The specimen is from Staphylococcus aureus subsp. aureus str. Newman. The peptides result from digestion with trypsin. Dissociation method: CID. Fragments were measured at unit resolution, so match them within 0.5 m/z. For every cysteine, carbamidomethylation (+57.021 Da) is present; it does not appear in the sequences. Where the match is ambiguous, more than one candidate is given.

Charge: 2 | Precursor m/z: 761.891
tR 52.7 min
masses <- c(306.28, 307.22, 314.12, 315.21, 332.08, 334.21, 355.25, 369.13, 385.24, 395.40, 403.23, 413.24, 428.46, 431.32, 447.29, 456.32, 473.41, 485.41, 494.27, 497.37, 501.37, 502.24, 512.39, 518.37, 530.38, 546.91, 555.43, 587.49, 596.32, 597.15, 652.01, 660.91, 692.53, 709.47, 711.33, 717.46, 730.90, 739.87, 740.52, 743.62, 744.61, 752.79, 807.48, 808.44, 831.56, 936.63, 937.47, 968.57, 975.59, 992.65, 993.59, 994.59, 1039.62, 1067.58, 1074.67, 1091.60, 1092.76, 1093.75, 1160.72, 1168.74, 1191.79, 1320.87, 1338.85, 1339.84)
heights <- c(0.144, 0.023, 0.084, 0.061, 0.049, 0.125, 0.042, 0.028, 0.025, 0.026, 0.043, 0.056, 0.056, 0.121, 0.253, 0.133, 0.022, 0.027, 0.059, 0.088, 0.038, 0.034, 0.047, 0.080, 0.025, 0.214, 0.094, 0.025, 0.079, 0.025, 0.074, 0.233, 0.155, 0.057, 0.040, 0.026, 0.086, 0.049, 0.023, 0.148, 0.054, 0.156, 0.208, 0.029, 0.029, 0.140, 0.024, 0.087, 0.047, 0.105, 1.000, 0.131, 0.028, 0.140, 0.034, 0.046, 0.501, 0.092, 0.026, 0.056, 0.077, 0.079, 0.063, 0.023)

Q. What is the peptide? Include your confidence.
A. TTEVVGEDHVTGIR[Label:13C(6)15N(4)]
Assignment confidence: 99%
Also possible: none

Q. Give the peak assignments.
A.
ion	m/z
b3-H2O	314.12
y3	355.25
a4	403.23
b4-H2O	413.24
b4	431.32
y4	456.32
y9(2+)	497.37
b5-H2O	512.39
b5	530.38
y10(2+)	546.91
y5	555.43
b6	587.49
y12(2+) or b13-H2O(2+)	660.91
y6	692.53
p-H2O(2+)	752.79
y7	807.48
y7 13C	808.44
b8	831.56
y8	936.63
y8 13C	937.47
b9	968.57
y9-H2O	975.59
y9	993.59
y9 13C	994.59
a10	1039.62
b10	1067.58
y10-H2O	1074.67
y10	1092.76
y10 13C	1093.75
b11	1168.74
y11	1191.79
b13	1338.85
b13 13C	1339.84

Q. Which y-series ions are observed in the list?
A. y3, y4, y5, y6, y7, y8, y9, y10 and y11.

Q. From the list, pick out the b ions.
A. b4, b5, b6, b8, b9, b10, b11 and b13.

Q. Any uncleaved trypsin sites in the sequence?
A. Count: 0.